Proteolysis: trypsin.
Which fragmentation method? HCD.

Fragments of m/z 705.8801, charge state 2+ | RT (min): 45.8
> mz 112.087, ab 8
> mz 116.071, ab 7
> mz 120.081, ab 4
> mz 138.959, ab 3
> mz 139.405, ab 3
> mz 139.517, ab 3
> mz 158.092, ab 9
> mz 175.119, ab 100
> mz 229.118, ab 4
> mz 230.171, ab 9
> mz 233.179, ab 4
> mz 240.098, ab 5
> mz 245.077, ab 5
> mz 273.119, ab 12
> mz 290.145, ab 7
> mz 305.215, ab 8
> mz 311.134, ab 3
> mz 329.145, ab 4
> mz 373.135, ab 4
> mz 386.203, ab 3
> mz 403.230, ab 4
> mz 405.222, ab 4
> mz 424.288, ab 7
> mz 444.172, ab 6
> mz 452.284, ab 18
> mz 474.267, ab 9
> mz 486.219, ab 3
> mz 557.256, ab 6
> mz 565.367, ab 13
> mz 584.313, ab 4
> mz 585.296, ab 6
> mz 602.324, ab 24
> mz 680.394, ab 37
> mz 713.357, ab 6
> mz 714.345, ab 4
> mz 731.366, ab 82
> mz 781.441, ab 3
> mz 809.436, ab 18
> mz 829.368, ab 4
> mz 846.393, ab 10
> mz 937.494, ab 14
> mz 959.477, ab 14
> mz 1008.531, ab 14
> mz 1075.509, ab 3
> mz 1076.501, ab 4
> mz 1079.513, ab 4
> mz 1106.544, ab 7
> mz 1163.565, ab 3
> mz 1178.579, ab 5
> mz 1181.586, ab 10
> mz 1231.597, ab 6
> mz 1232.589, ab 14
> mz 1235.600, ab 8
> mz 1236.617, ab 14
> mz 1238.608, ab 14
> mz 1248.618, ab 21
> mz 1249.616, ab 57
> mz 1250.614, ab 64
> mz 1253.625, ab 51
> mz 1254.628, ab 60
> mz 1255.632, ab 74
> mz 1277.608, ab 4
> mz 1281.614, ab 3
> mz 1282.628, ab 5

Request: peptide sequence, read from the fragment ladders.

Precursor: m/z 705.8801; charge: 2+; neutral mass: 1409.746 Da.

Reading the y ions from the C-terminus, with water plus a proton (19.018) as the start:
y1 175.119: +156.101 = R
y2 290.145: +115.026 = D
y3 403.230: +113.085 = L/I
y4 474.267: +71.037 = A
y5 602.324: +128.057 = Q
y6 731.366: +129.042 = E
y7 846.393: +115.027 = D
y8 959.477: +113.084 = L/I
Last y -> MH+ (whole peptide): 451.28 = F with the terminal +304.21

b ladder, starting at 1.007 for a proton, read from the N-terminus:
b1 452.284: +451.277 = F with the terminal +304.21
b2 565.367: +113.083 = L/I
b3 680.394: +115.027 = D
b4 809.436: +129.042 = E
b5 937.494: +128.058 = Q
b6 1008.531: +71.037 = A
Step from the last b ion to MH+ less water: 384.21 = residues not identified by this step

Spectrum assigned to (+304.21)-FLDEQAIDR (calc. 1409.748 Da). The mass differences alone cannot distinguish L from I.

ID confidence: 99%
What each peak is:
175.119 y1+
731.366 y6+
680.394 b3+
602.324 y5+
452.284 b1+
809.436 b4+
959.477 y8+
937.494 b5+
1008.531 b6+
565.367 b2+
273.119 y2-NH3+
846.393 y7+
158.092 y1-NH3+
474.267 y4+
112.087 immonium R-NH3
305.215 whole tag
290.145 y2+
424.288 a1+
713.357 y6-H2O+
585.296 y5-NH3+
444.172 internal DEQA
245.077 internal DE
403.230 y3+
829.368 y7-NH3+
329.145 internal EQA
229.118 internal LD
714.345 y6-NH3+
373.135 internal DEQ
120.081 immonium F
584.313 y5-H2O+
486.219 internal LDEQ
386.203 y3-NH3+
311.134 internal EQA-H2O
781.441 a4+